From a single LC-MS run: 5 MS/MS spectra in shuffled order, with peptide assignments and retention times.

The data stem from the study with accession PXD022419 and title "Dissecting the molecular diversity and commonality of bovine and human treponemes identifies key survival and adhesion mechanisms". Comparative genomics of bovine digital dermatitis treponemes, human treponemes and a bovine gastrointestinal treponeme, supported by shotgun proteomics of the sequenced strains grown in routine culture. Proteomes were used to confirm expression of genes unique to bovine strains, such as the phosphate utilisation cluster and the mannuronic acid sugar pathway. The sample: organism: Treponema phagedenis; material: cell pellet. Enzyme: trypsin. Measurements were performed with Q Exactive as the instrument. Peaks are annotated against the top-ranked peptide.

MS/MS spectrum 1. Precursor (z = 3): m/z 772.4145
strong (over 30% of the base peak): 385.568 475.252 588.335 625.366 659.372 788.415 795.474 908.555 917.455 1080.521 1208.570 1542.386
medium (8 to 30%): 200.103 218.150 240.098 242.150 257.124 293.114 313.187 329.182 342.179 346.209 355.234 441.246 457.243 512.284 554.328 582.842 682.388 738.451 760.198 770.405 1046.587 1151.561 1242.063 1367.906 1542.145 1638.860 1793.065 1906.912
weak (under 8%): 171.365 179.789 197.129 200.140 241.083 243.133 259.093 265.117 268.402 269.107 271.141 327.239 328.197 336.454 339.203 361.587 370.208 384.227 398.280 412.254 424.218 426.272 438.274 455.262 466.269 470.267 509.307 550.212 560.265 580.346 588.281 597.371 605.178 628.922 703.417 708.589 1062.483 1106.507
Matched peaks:
218.150: y2
346.209: y3
475.252: y4
588.335: y5
659.372: y6
788.415: y7
917.455: y8
1080.521: y9
1151.561: y10
1208.570: y11
355.234: b4
426.272: b5
554.328: b6
625.366: b7
738.451: b8
795.474: b9
908.555: b10
200.140: y2-H2O
328.197: y3-H2O
329.182: y3-NH3
457.243: y4-H2O
770.405: y7-H2O
1638.860: b17-H2O
327.239: a4
597.371: a7
200.103: internal AQ
241.083: internal EE-H2O
242.150: internal GIA
243.133: internal LE
257.124: internal AQG
259.093: internal EE
265.117: internal YE-CO
271.141: internal AAQ
293.114: internal YE
313.187: internal QAL
342.179: internal AAQA
370.208: internal QALG
384.227: internal IAAQ
Suggested sequence: IGIAAQALGIAQGAYEEALEQAK (prob. 0.98)
RT (min): 82.2

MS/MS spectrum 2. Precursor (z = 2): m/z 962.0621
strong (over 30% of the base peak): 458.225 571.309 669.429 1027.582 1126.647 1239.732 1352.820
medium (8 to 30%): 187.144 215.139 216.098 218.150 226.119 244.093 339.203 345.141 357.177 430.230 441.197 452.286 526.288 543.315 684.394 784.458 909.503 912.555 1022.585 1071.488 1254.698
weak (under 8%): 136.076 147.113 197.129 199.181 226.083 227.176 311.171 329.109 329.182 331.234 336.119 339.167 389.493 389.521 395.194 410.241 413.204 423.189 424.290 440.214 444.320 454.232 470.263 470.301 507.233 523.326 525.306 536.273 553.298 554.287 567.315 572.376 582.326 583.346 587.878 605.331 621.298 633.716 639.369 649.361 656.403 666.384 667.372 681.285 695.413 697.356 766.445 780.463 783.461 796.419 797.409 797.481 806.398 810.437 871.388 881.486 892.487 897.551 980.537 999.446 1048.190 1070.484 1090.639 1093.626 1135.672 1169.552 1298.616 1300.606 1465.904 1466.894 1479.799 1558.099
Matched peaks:
147.113: y1
218.150: y2
331.234: y3
444.320: y4
572.376: y5
669.429: y6
784.458: y7
912.555: y8
1027.582: y9
1126.647: y10
1239.732: y11
1352.820: y12
1465.904: y13
215.139: b2
329.182: b3
458.225: b4
571.309: b5
684.394: b6
797.481: b7
1254.698: b11
1479.799: b13
766.445: y7-H2O
197.129: b2-H2O
311.171: b3-H2O
440.214: b4-H2O
441.197: b4-NH3
553.298: b5-H2O
554.287: b5-NH3
666.384: b6-H2O
667.372: b6-NH3
780.463: b7-NH3
187.144: a2
430.230: a4
543.315: a5
199.181: internal II-CO
216.098: internal TN
226.083: internal NE-H2O
226.119: internal PQ
227.176: internal II
244.093: internal NE
339.167: internal NEI-H2O
339.203: internal PQL
345.141: internal TNE
357.177: internal NEI
452.286: internal PQLI
454.232: internal DPQL
470.263: internal NEII
523.326: internal PQLIA
Suggested sequence: LTNEIIIVDKDPQLIAK (prob. 0.99)
RT (min): 52.2

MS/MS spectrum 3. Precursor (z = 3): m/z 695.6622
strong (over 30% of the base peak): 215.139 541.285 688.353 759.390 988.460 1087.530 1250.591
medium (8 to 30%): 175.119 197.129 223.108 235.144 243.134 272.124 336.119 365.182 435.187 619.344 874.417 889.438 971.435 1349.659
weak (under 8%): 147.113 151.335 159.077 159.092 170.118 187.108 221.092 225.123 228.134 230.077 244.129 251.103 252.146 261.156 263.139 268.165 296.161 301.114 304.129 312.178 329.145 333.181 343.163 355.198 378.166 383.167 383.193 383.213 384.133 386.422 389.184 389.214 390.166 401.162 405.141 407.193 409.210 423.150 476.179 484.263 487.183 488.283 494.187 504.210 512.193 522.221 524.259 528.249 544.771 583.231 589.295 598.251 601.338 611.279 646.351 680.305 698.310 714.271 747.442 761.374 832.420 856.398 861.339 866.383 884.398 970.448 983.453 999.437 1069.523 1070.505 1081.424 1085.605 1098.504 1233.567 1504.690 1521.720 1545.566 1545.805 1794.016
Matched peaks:
175.119: y1
312.178: y2
383.213: y3
484.263: y4
541.285: y5
688.353: y6
759.390: y7
874.417: y8
988.460: y9
1087.530: y10
1250.591: y11
1349.659: y12
1521.720: y14
243.134: b2
524.259: y5-NH3
970.448: y9-H2O
971.435: y9-NH3
1069.523: y10-H2O
1070.505: y10-NH3
1233.567: y11-NH3
1504.690: y14-NH3
225.123: b2-H2O
296.161: b3-H2O
383.193: b4-H2O
215.139: a2
159.077: internal AS
221.092: internal YG
223.108: internal SY-CO
230.077: internal ND
235.144: internal VY-CO
251.103: internal SY
263.139: internal VY
272.124: internal GDV
301.114: internal NDA
329.145: internal VND
336.119: internal YGD
378.166: internal DVY
423.150: internal SYGD
435.187: internal YGDV
Suggested sequence: ELASYGDVYVNDAFGTAHR (prob. 0.99)
RT (min): 54.5

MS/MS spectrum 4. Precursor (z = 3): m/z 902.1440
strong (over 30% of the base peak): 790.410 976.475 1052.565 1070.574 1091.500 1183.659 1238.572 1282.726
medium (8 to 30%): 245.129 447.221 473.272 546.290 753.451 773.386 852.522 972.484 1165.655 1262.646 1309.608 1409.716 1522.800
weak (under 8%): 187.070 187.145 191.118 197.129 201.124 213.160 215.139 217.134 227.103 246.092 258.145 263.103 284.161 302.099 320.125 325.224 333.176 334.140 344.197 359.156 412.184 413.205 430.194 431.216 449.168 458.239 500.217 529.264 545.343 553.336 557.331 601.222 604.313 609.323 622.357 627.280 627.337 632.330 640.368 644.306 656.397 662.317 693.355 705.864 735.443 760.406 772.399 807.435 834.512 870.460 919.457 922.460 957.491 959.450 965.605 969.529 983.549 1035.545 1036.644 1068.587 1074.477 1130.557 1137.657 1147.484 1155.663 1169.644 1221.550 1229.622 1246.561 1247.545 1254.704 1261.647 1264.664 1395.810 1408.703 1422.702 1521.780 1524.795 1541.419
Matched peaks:
333.176: y3
447.221: y4
546.290: y5
693.355: y6
790.410: y7
919.457: y8
976.475: y9
1091.500: y10
1238.572: y11
1309.608: y12
1422.702: y13
215.139: b2
431.216: b4
627.337: b6
870.460: b8
983.549: b9
1070.574: b10
1183.659: b11
1282.726: b12
1395.810: b13
258.145: y2-H2O
430.194: y4-NH3
529.264: y5-NH3
772.399: y7-H2O
773.386: y7-NH3
959.450: y9-NH3
1074.477: y10-NH3
1221.550: y11-NH3
197.129: b2-H2O
284.161: b3-H2O
413.205: b4-H2O
609.323: b6-H2O
1052.565: b10-H2O
1165.655: b11-H2O
187.145: a2
1155.663: a11
201.124: internal LS
213.160: internal LV
217.134: internal PF-CO
227.103: internal EP
245.129: internal PF
263.103: internal FD
302.099: internal DGE
320.125: internal FDG
325.224: internal PVK
334.140: internal AFD
344.197: internal PFV
449.168: internal FDGE
458.239: internal PFVN
553.336: internal PVKDL
640.368: internal PVKDLS
644.306: internal PFVNGE
Suggested sequence: ITSEPVKDLSLVLAFDGEPFVNGEK (prob. 0.99)
Looks chimeric with: GNYSMGVTEQIIFPEIDFDKIER, 3+, precursor 901.11. Ions: y4 545.343, y6 807.435, y7 922.460, y8 1035.545, y10 1261.647
RT (min): 74.4

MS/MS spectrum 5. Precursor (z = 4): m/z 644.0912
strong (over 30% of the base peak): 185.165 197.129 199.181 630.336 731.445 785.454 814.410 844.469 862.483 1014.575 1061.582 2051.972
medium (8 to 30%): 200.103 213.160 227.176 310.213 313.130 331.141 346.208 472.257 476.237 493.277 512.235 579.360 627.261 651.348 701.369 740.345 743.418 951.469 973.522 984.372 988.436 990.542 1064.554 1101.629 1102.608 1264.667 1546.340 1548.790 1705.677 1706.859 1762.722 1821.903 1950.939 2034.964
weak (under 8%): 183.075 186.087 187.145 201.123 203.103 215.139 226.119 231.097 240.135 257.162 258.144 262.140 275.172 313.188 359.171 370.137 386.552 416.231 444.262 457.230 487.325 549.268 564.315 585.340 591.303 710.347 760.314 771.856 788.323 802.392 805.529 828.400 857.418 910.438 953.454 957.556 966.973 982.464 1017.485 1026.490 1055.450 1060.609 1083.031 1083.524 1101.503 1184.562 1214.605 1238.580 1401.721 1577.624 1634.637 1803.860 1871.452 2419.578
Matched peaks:
275.172: y2
346.208: y3
493.277: y4
564.315: y5
651.348: y6
814.410: y7
951.469: y8
476.237: y8++
1064.554: y9
1264.667: y11
1401.721: y12
701.369: y12++
1548.790: y13
1706.859: y15
1821.903: y16
1950.939: y17
2051.972: y18
1026.490: y18++
1083.031: y19++
213.160: b2
310.213: b3
257.162: y2-H2O
258.144: y2-NH3
966.973: y17-H2O++
2034.964: y18-NH3
1017.485: y18-H2O++
185.165: a2
1083.524: y19++ isotope
Suggested sequence: VLPVITEDGTFHSILHYSAFAQK (prob. 0.99)
Looks chimeric with: WSGITIPNFPR, 2+, precursor 644.34. Ions: b3 331.141, y5 630.336, y6 743.418, y7 844.469, y8 957.556, y9 1014.575
RT (min): 64.2